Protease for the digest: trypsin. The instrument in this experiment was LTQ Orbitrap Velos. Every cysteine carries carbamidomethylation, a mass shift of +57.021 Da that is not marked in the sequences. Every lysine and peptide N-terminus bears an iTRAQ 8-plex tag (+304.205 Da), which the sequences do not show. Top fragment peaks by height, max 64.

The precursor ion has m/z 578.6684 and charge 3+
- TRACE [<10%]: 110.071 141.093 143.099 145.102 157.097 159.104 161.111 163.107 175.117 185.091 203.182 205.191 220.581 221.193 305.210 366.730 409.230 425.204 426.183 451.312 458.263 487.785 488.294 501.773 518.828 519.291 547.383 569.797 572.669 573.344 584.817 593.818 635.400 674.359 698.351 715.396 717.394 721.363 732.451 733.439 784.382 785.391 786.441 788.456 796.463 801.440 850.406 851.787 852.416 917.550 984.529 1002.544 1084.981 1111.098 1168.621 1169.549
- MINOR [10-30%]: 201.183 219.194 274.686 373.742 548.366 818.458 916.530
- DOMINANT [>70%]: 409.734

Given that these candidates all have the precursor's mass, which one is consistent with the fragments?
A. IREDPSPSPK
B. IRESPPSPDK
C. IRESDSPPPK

A. The matched b and y ions number 13 for A, 1 for B and 4 for C.

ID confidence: 0.99
Matched peaks:
y1 +K: 451.312
y2 +P: 548.366
y2(2+): 274.686
y3 +S: 635.400
y4 +P: 732.451
y4(2+): 366.730
y6 +PS: 916.530
b4: 818.458
b4(2+): 409.734
b5(2+) +P: 458.263
b6 +S: 1002.544
b6(2+): 501.773
b8(2+) +PS: 593.818
b4-17: 801.440
b6-18: 984.529
b8-18: 1168.621
b8-18(2+): 584.817
parent-18(3+): 572.669
internal PS-28: 157.097
internal PS: 185.091
intact tag: 305.210